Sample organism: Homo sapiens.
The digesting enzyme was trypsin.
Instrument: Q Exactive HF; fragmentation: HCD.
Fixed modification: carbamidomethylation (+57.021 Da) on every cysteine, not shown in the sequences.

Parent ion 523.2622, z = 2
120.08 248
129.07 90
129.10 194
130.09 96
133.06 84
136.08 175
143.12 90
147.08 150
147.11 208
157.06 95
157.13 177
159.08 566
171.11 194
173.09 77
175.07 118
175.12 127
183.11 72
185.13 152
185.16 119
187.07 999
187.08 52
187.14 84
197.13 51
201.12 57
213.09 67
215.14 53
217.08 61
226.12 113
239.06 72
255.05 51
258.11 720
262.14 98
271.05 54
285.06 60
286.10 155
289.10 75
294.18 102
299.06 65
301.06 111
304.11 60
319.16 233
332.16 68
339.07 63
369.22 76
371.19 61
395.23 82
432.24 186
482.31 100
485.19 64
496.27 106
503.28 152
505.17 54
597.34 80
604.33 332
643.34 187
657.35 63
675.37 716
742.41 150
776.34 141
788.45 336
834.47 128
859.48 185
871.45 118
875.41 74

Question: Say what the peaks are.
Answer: 147.11 y1 +K, 294.18 y2 +F, 395.23 y3 +T, 496.27 y4 +T, 643.34 y5 +F, 742.41 y6 +V, 871.45 y7 +E, 175.07 b2 +SS, 304.11 b3 +E, 129.10 y1-H2O, 130.09 y1-NH3, 157.06 b2-H2O, 286.10 b3-H2O, 147.08 a2, 120.08 imm F

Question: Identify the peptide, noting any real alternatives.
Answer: SSEVFTTFK
Conf.: 0.99
Looks chimeric with: DAALATALGDK, 2+, precursor 523.28. Ions: 187.07 b2, 258.11 b3, 262.14 y2, 319.16 y3, 371.19 b4, 432.24 y4, 503.28 y5, 604.33 y6, 675.37 y7, 788.45 y8, 859.48 y9